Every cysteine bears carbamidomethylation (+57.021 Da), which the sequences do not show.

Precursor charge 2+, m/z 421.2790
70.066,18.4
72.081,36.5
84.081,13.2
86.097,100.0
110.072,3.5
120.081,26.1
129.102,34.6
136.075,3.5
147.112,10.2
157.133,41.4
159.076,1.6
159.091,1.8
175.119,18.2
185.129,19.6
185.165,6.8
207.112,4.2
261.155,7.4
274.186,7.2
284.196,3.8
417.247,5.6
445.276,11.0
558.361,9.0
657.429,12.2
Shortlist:
* AIVIALNK - outside chance, 35%
* ALVIAINK - outside chance, 30%
* ALVIALNK - outside chance, 30%
The sequence fits with Ile and with Leu.
Measured neutral mass: 840.543 Da
Identified fragments (best match):
86.097	L/I immonium
157.133	a2
72.081	V immonium
129.102	y1-H2O
185.129	b2
84.081	K-NH3 immonium
657.429	y6
445.276	y4
147.112	y1
558.361	y5
261.155	y2
284.196	b3

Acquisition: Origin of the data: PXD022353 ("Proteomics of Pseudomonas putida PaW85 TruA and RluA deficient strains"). Sample from Pseudomonas putida KT2440. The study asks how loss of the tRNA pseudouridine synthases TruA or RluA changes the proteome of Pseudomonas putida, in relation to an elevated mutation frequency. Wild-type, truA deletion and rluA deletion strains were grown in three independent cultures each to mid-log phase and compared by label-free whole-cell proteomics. Recorded for this sample: strain: PaW85 (KT2440 isogenic); material: whole cells; genotype: truA deletion; medium: M9 glucose + casamino acids; time: mid-log phase. Proteins were proteolysed with trypsin. Instrument for these spectra: LTQ Orbitrap XL.